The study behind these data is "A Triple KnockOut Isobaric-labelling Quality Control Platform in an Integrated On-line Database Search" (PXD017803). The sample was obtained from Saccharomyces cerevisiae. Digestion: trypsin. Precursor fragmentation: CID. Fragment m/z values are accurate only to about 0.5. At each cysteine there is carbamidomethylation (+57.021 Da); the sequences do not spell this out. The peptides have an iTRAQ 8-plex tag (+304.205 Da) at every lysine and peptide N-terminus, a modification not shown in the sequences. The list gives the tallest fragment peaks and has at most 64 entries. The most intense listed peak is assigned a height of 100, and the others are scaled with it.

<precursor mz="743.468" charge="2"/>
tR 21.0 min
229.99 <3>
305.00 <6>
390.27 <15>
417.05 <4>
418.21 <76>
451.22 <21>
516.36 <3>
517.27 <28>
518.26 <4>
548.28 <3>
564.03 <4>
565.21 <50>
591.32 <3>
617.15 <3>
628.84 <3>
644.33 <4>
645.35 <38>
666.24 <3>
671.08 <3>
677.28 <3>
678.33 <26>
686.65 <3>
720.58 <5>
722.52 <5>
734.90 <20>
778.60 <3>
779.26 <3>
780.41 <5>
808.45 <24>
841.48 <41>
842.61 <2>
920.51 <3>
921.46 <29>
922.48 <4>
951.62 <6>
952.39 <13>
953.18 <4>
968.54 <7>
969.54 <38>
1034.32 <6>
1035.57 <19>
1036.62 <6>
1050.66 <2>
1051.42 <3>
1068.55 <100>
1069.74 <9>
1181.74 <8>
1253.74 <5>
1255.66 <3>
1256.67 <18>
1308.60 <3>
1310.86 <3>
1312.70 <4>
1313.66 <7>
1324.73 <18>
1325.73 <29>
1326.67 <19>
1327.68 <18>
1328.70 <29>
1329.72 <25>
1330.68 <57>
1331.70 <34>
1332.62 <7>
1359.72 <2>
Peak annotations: 1068.55 y(6), 418.21 b(1), 565.21 y(2), 841.48 y(4), 645.35 b(3), 969.54 y(5), 921.46 b(5), 517.27 b(2), 678.33 y(3), 808.45 b(4), 451.22 y(1), 1035.57 b(6), 390.27 a(1), 952.39 y(5)-NH3, 1069.74 y(6) M+1, 1036.62 b(6) M+1, 780.41 a(4), 922.48 b(5) M+1, 518.26 b(2) M+1, 548.28 y(2)-NH3, 842.61 y(4) M+1
Assignment: IVQYINK - firm, 99%
PTMs: only the fixed ones; Formula: C55[13C]14H116N16[15N]2O17; Monoisotopic mass: 1484.9176 Da; Share of listed intensity explained: 58%; Bonds covered: 6 of 6; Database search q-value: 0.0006; Organism: Saccharomyces cerevisiae; Measured neutral mass: 1484.921 Da; Stretches of unproven order: none